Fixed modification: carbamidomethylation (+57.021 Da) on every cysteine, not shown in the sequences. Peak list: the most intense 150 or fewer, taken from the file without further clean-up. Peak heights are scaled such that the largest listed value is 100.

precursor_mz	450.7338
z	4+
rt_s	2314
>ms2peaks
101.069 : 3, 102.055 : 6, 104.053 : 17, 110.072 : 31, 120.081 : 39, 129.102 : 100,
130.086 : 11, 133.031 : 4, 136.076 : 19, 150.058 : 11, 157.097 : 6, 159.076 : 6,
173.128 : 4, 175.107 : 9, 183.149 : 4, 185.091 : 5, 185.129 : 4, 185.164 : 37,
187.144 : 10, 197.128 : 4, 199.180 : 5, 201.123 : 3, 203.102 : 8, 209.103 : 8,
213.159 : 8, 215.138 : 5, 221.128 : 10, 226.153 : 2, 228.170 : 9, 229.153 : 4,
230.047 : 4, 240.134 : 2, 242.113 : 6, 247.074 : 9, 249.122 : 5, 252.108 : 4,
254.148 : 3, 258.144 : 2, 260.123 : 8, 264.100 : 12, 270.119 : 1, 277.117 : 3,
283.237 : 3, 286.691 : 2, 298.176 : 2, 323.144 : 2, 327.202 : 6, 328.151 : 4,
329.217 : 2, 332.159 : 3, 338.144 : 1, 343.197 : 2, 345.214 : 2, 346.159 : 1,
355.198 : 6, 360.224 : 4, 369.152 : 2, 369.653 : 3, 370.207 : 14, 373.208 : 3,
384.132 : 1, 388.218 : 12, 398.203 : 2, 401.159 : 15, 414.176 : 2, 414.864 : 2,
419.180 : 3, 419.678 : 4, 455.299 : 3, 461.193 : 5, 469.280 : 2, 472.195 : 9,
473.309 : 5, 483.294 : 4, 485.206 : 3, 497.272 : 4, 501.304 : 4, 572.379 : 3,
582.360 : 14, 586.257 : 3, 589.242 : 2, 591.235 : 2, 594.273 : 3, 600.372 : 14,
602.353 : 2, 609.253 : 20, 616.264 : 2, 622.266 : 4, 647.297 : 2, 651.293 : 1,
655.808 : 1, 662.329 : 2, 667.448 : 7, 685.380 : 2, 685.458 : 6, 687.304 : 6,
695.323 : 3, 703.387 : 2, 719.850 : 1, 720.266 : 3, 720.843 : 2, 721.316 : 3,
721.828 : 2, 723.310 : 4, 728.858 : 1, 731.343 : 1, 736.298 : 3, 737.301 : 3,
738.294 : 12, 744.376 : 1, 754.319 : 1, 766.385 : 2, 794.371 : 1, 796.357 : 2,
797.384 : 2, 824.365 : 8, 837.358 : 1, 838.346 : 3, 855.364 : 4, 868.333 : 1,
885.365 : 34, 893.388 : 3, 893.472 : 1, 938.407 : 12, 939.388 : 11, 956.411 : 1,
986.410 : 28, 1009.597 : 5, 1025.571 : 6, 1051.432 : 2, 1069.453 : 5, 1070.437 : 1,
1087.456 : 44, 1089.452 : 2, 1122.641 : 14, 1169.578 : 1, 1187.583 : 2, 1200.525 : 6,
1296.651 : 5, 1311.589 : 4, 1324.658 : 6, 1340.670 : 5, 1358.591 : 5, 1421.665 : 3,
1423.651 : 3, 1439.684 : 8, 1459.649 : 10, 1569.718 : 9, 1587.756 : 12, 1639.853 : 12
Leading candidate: LVKTGTITTFEHAHNM (confidence 0.99)
Molecular formula: C79H126N22O24S
Monoisotopic mass: 1798.9036 Da
Mass error: +1.4 ppm
Cleavages seen: 13 of 15
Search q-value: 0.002
From protein: Elongation factor 2 (Eef2, P58252)
Taxon: Mus musculus
Order taken from the database: L1-V2, T4-G5
Labelled peaks: 102.055 is imm E, 104.053 is imm M, 110.072 is imm H, 120.081 is imm F, 150.058 is y1, 159.076 is internal TG, 175.107 is internal TT-CO, 185.091 is internal TT-H2O, 185.164 is a2, 187.144 is internal TI-CO, 197.128 is internal TI-H2O, 203.102 is internal TT, 209.103 is internal HA, 213.159 is b2, 215.138 is internal TI, 221.128 is internal TF-CO, 228.170 is internal VK, 242.113 is internal TGT-H2O, 247.074 is y2-NH3, 249.122 is internal TF, 252.108 is internal HN, 260.123 is internal TGT, 264.100 is y2, 277.117 is internal FE, 323.144 is internal AHN, 329.217 is internal VKT, 338.144 is internal EHA, 346.159 is internal HAH, 369.653 is y6++, 373.208 is internal TGTI, 384.132 is y3-NH3, 388.218 is internal KTGT, 401.159 is y3, 414.176 is internal FEH, 472.195 is y4, 572.379 is a6, 582.360 is b6-H2O, 600.372 is b6, 609.253 is y5, 651.293 is y11++, 721.828 is y13-NH3++, 738.294 is y6, 794.371 is y14++, 868.333 is y7-NH3, 885.365 is y7, 986.410 is y8, 1069.453 is y9-H2O, 1070.437 is y9-NH3, 1087.456 is y9, 1459.649 is y13, 1587.756 is y14

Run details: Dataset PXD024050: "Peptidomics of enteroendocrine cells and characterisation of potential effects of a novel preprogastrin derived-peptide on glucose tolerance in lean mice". Derived from Mus musculus. FACS-sorted cells or tissue homogenised in 6 M guanidine HCl, 80% acetonitrile precipitation, HLB µElution SPE, reduction and alkylation; nano-flow LC-MS/MS on Q Exactive Plus, data-dependent acquisition, PEAKS identification. Take into account that no protease digestion was applied to these peptides.